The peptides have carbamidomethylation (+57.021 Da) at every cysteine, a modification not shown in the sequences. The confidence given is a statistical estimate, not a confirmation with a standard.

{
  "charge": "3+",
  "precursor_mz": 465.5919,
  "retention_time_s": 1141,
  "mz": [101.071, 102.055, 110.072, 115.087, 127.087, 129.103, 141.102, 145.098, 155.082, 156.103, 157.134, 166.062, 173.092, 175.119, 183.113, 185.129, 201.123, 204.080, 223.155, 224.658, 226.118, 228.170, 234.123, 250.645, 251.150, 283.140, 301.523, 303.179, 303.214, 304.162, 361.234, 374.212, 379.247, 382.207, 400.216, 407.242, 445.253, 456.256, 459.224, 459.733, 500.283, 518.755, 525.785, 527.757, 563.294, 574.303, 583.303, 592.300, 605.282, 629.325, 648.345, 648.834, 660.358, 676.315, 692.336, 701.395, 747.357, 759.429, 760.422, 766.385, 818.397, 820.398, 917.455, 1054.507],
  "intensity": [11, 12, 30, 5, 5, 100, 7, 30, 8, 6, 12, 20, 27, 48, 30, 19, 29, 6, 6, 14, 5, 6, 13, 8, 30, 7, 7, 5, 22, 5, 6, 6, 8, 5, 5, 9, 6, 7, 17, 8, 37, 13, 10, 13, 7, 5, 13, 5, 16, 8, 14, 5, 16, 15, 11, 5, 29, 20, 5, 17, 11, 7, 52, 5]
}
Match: VKIHPQEMEKR [confident]
Chemical formula: C60H103N19O17S | Calculated monoisotopic mass: 1393.7500 Da | Share of listed intensity explained: 29% | Bond coverage: 9 of 10 | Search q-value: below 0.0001 | From protein: Valine--tRNA ligase (valS, A0ABY6I816) | Residues: 389-399 | Precursor neutral mass: 1393.754 Da
Peak identities: 917.455 [y7]; 175.119 [y1]; 110.072 [imm H]; 303.214 [y2]; 459.224 [y7²⁺]; 648.345 [y10²⁺]; 518.755 [y8-H2O²⁺]; 527.757 [y8²⁺]; 102.055 [imm E]; 692.336 [y5]; 101.071 [imm Q]; 379.247 [int(KIH)]; 820.398 [y6]; 563.294 [y4]; 228.170 [b2]; 1054.507 [y8]

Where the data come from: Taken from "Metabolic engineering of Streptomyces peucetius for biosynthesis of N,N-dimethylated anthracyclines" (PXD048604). This one is from Streptomyces peucetius subsp. caesius. Digestion protease: trypsin. Spectra from Q Exactive HF, fragmentation method HCD.